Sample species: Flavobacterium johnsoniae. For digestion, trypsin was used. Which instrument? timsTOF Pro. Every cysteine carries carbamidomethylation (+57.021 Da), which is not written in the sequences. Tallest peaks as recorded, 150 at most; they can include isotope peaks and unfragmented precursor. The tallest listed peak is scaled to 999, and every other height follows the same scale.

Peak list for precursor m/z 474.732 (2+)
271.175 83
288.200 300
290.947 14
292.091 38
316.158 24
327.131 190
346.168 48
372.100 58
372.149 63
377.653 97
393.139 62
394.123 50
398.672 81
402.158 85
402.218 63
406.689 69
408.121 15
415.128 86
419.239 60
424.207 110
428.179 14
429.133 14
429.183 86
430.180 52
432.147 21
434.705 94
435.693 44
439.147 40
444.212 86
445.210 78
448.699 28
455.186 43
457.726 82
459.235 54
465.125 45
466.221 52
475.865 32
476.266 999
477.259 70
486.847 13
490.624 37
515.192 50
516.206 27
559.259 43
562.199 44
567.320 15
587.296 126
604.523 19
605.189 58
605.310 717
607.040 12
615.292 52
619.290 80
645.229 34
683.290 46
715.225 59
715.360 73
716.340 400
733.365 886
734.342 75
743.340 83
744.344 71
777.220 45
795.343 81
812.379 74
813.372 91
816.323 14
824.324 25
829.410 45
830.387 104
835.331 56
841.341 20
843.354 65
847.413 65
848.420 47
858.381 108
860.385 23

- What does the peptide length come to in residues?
  Peptide length = 8 residues.

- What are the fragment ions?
  288.200 -> y2 +LR | 419.239 -> y3 +M | 605.310 -> y5 +EG | 733.365 -> y6 +Q | 847.413 -> y7 +N | 424.207 -> y7++ | 271.175 -> y2-NH3 | 402.218 -> y3-NH3 | 459.235 -> y4-NH3 | 587.296 -> y5-H2O | 715.360 -> y6-H2O | 716.340 -> y6-NH3 | 829.410 -> y7-H2O | 830.387 -> y7-NH3 | 327.131 -> b3-NH3 | 455.186 -> b4-H2O | 316.158 -> a3 | 466.221 -> precursor-NH3++ | 372.149 -> internal NQE | 848.420 -> y7 iso1

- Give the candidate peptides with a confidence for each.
  TNQEGMLR (confidence 99%)

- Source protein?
  TonB-linked outer membrane protein, SusC/RagA family (SAMN05444388_102376, A0A1M5J463), residues 361 to 368 (not unique: other genes encoding it, 1).